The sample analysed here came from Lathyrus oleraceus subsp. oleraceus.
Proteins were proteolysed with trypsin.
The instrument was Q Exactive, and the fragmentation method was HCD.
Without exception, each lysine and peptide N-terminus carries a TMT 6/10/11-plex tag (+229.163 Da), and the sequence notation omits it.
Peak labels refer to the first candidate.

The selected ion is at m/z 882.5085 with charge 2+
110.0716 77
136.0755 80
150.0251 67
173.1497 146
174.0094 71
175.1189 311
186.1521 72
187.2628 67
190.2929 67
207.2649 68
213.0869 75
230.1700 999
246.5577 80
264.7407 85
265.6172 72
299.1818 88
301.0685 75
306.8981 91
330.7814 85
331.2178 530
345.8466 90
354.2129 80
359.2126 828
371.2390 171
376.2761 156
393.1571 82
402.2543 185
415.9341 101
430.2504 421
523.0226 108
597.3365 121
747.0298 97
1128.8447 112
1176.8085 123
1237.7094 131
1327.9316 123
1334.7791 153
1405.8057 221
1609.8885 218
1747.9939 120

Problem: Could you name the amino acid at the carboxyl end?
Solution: Arginine (R).

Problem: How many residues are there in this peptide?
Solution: The peptide is 12 residues long.

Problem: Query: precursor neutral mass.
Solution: 1763.002 Da, where the mass equals 2 times (m/z − 1.00728).

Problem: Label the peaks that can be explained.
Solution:
y1	175.12
whole tag	230.17
a1	331.22
y3-17	354.21
b1	359.21
y3	371.24
a2	402.25
b2	430.25
y5	597.34
y9	1237.71
y11	1405.81

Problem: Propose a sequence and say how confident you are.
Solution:
#1 EAPPGEKPEPVR (confidence 0.99)

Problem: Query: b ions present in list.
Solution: b1 and b2.

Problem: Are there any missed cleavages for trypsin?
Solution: Zero.